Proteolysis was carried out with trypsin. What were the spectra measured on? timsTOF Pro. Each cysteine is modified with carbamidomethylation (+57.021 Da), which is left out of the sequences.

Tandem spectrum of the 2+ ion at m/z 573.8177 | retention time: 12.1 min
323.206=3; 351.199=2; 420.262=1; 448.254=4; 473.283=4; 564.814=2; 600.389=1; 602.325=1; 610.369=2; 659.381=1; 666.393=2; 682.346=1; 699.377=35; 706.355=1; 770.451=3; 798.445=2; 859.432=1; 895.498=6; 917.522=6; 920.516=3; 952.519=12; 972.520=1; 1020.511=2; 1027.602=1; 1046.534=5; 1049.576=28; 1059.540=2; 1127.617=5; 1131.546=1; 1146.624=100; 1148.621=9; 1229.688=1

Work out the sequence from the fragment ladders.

Precursor (2+) at m/z 573.8177: neutral mass 1145.621 Da.

With water plus a proton (19.018) as the starting point, the y ladder from the C-terminus reads:
y 473.283: +454.265 = a gap, not read here
y 602.325: +129.042 = E
y 699.377: +97.052 = P
y 798.445: +99.068 = V
y 895.498: +97.053 = P
y 952.519: +57.021 = G
y 1049.576: +97.057 = P
The gap from the last y ion to the whole peptide (MH+) is 97.05, which corresponds to P

b series, read from the N-terminus, starting from a proton (1.007):
b 448.254: +447.247 = a gap, not read here
b 859.432: +411.178 = a gap, not read here
b 972.520: +113.088 = L/I
End of the b ladder to MH+ - H2O: 156.10 = R

b 859.432 plus y 473.283 differs from the neutral mass plus two protons by 185.08 = possibly A + N, or G + Q (order not shown)

Together the steps give PPGPVPE(185.08 Da)LR, with each open stretch written as its mass. Any L could be I.

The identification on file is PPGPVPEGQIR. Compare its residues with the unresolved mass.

- GQ: calculated 185.080, observed 185.08
Total: 1145.619 Da calculated, 1145.621 Da from the precursor.

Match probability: 99%
Peak identities: [(420.262, "a5"), (448.254, "b5"), (473.283, "y4"), (564.814, "p-18^2"), (602.325, "y5"), (682.346, "y6-17"), (699.377, "y6"), (798.445, "y7"), (859.432, "b9"), (895.498, "y8"), (952.519, "y9"), (972.520, "b10"), (1049.576, "y10"), (1146.624, "p")]